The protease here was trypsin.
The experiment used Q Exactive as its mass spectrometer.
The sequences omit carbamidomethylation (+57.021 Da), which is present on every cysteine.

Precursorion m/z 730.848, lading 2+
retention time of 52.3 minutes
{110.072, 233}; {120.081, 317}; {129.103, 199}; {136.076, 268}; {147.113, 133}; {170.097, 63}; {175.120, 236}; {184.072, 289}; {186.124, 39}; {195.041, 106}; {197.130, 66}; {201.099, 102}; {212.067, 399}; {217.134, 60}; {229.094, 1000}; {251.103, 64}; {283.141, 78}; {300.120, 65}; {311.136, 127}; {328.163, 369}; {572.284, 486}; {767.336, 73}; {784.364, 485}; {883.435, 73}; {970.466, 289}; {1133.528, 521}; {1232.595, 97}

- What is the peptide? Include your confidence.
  {"NNVYSVPDSYFR": "confident"}

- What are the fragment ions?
  229.094 [b2]; 1133.528 [y9]; 572.284 [y4]; 784.364 [y6]; 212.067 [b2-NH3]; 328.163 [b3]; 120.081 [immonium F]; 970.466 [y8]; 136.076 [immonium Y]; 175.120 [y1]; 311.136 [b3-NH3]; 201.099 [a2]; 1232.595 [y10]; 767.336 [y6-NH3]; 883.435 [y7]; 197.130 [int(VP)]; 300.120 [int(PDS)]; 251.103 [int(YS)]

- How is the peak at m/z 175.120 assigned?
  At m/z 175.120 the ion is y1, which denotes the last residue (R), charge 1+.

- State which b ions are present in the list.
  b2 and b3.

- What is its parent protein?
  Fibromodulin (FMOD, A0A9L0QXV6), residues 254 to 265.

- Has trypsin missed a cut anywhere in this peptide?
  No.